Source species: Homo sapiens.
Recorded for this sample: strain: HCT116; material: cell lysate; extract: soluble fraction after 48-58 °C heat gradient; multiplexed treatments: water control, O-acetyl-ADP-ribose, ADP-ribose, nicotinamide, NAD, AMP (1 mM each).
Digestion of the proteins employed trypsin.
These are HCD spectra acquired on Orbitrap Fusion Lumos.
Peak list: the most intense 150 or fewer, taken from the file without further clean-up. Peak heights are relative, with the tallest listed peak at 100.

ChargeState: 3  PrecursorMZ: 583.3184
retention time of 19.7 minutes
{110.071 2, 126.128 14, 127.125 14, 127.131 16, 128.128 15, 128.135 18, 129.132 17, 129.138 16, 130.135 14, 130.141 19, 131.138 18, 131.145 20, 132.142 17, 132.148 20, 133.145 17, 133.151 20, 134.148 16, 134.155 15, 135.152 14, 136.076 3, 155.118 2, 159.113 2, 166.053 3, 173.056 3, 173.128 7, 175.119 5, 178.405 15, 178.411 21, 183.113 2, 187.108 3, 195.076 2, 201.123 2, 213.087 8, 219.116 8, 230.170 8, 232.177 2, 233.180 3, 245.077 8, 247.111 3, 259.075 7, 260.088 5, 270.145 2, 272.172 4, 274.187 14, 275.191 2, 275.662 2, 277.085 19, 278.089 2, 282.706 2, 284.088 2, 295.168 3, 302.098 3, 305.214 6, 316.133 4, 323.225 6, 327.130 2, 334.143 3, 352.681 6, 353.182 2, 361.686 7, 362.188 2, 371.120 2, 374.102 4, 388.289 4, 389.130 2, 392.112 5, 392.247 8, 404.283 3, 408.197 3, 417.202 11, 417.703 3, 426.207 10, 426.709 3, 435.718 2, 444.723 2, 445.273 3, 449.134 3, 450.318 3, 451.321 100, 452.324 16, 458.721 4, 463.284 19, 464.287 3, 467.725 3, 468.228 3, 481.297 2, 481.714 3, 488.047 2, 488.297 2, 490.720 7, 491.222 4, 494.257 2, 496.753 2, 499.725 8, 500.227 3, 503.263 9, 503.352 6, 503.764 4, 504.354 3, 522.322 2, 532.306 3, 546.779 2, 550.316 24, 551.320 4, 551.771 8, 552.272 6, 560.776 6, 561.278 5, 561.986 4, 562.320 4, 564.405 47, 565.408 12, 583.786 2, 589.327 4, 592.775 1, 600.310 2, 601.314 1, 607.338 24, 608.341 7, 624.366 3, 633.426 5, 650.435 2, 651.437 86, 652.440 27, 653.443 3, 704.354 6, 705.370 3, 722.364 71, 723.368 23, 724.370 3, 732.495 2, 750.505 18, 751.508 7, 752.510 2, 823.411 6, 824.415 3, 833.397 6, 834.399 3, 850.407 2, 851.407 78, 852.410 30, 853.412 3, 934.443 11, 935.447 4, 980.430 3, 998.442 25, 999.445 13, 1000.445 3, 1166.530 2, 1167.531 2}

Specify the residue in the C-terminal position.
K (lysine).

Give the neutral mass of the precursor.
It comes to 1746.933 Da, via (m/z − 1.00728) × 3.

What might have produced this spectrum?
#1 [TMTpro]-SASGDEM[Oxidation]VSLK[TMTpro] 0.99

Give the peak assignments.
451.321 -> y1; 651.437 -> y3; 851.407 -> b6; 722.364 -> b5; 564.405 -> y2; 852.410 -> b6 13C; 652.440 -> y3 13C; 998.442 -> b7; 607.338 -> b4; 550.316 -> b3; 723.368 -> b5 13C; 133.151 -> tag reporter; 132.148 -> tag reporter; 131.145 -> tag reporter; 130.141 -> tag reporter; 277.085 -> internal EM[Oxidation]; 463.284 -> b2; 750.505 -> y4; 128.135 -> tag reporter; 131.138 -> tag reporter; 133.145 -> tag reporter; 132.142 -> tag reporter; 129.132 -> tag reporter; 127.131 -> tag reporter; 134.148 -> tag reporter; 129.138 -> tag reporter; 452.324 -> y1 13C; 134.155 -> tag reporter; 128.128 -> tag reporter; 126.128 -> tag reporter; 127.125 -> tag reporter; 135.152 -> tag reporter; 130.135 -> tag reporter; 999.445 -> b7 13C; 565.408 -> y2 13C; 934.443 -> b7-CH4SO; 392.247 -> b1; 245.077 -> internal DE; 219.116 -> internal M[Oxidation]V-CO; 608.341 -> b4 13C; 751.508 -> y4 13C; 173.128 -> internal SL-CO; 259.075 -> internal EM[Oxidation]-H2O; 305.214 -> intact tag; 823.411 -> a6; 833.397 -> b6-H2O; 704.354 -> b5-H2O; 392.112 -> internal DEM[Oxidation]; 260.088 -> internal SGD; 633.426 -> y3-H2O; 935.447 -> b7-CH4SO 13C; 374.102 -> internal DEM[Oxidation]-H2O; 551.320 -> b3 13C; 589.327 -> b4-H2O; 561.986 -> prec-CH4SO 3+; 562.320 -> prec-CH4SO 3+ 13C; 316.133 -> internal M[Oxidation]VS-H2O; 853.412 -> b6 13C2; 247.111 -> internal M[Oxidation]V; 302.098 -> internal GDE; 653.443 -> y3 13C2; 532.306 -> b3-H2O; 464.287 -> b2 13C; 187.108 -> internal VS; 980.430 -> b7-H2O; 724.370 -> b5 13C2; 173.056 -> internal GD; 1000.445 -> b7 13C2; 449.134 -> internal GDEM[Oxidation]; 334.143 -> internal M[Oxidation]VS; 445.273 -> b2-H2O; 824.415 -> a6 13C; 834.399 -> b6-H2O 13C; 1166.530 -> b9-H2O; 282.706 -> y2 2+; 278.089 -> internal EM[Oxidation] 13C; 284.088 -> internal GDE-H2O; 159.113 -> internal VS-CO; 732.495 -> y4-H2O; 201.123 -> internal SL; 752.510 -> y4 13C2; 389.130 -> internal SGDE; 522.322 -> a3; 183.113 -> internal SL-H2O; 1167.531 -> b9-H2O 13C

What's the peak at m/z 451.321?
At m/z 451.321: y1, corresponding to the last residue (K), charge 1+.

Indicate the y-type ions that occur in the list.
y1, y2, y3 and y4.

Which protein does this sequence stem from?
Heat shock protein HSP 90-alpha (HSP90AA1, P07900), residues 468 to 478.

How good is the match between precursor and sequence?
The theoretical value, m/z 583.3179, yields a relative error of +0.8 ppm.